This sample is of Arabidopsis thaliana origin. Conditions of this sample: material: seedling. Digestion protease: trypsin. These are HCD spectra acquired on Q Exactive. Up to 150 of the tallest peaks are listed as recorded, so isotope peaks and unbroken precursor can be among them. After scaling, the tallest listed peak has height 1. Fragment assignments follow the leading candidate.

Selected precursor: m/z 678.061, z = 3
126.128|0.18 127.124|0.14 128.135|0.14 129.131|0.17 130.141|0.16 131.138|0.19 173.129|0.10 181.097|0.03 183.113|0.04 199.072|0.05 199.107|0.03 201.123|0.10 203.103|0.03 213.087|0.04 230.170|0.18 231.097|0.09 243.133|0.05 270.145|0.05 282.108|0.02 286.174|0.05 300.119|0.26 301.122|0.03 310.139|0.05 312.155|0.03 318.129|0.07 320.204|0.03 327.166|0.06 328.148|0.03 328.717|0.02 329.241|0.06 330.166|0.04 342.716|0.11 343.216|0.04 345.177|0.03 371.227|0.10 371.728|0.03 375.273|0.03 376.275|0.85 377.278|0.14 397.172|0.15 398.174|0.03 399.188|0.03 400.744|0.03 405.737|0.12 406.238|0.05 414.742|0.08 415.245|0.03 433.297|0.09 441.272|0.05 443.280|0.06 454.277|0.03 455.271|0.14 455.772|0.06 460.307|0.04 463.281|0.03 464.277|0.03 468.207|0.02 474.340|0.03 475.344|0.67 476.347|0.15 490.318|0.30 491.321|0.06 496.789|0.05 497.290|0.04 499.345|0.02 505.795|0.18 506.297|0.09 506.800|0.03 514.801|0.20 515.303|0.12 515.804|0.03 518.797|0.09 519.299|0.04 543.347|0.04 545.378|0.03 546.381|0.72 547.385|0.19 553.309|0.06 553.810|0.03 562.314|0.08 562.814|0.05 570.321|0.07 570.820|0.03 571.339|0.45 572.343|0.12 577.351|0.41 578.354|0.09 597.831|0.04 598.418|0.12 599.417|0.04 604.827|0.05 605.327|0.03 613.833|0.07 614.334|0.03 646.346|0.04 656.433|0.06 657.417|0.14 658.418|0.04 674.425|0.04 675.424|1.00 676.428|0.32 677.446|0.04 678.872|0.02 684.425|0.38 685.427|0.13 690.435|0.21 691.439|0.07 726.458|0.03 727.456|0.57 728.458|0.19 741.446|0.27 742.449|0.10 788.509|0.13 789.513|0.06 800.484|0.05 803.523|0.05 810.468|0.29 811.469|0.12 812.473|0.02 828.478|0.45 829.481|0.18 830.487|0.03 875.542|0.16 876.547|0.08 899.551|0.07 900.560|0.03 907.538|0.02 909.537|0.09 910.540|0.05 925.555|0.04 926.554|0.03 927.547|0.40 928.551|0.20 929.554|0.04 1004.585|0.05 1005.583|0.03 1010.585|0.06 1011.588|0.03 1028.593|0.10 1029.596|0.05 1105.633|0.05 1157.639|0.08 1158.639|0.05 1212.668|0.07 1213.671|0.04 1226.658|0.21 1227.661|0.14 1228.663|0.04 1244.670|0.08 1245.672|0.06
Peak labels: reporter at 126.128; reporter at 127.124; reporter at 128.135; reporter at 129.131; reporter at 130.141; reporter at 131.138; internal VT-28 at 173.129; internal VT-18 at 183.113; internal VT at 201.123; internal TE-28 at 203.103; internal TE-18 at 213.087; tag ion at 230.170; internal TE at 231.097; internal IE at 243.133; internal TES-18 at 300.119; internal TES-18 13C at 301.122; internal VTE-18 at 312.155; internal TES at 318.129; b1 at 329.241; internal VTE at 330.166; internal GSVT at 345.177; y1 at 376.275; y1 13C at 377.278; b2 at 443.280; y2 at 475.344; y2 13C at 476.347; a3 at 543.347; y3 at 546.381; y3 13C at 547.385; b3 at 571.339; b3 13C at 572.343; a4 at 656.433; y4-18 at 657.417; y4-18 13C at 658.418; y4 at 675.424; y4 13C at 676.428; b4 at 684.425; b4 13C at 685.427; b5 at 741.446; b5 13C at 742.449; y5 at 788.509; y5 13C at 789.513; a6 at 800.484; b6-18 at 810.468; b6-18 13C at 811.469; b6-18 13C2 at 812.473; b6 at 828.478; b6 13C at 829.481; b6 13C2 at 830.487; y6 at 875.542; y6 13C at 876.547; a7 at 899.551; a7 13C at 900.560; b7-18 at 909.537; b7-18 13C at 910.540; b7 at 927.547; b7 13C at 928.551; b7 13C2 at 929.554; y7 at 1004.585; y7 13C at 1005.583; b8-18 at 1010.585; b8-18 13C at 1011.588; b8 at 1028.593; b8 13C at 1029.596; y8 at 1105.633; b9 at 1157.639; b9 13C at 1158.639; b10-18 at 1226.658; b10-18 13C at 1227.661; b10-18 13C2 at 1228.663; b10 at 1244.670; b10 13C at 1245.672
Best match: (tmt)-VNQIGSVTESIEAVK(tmt), high
Monoisotopic mass: 2031.1618 Da
Measured neutral mass: 2031.161 Da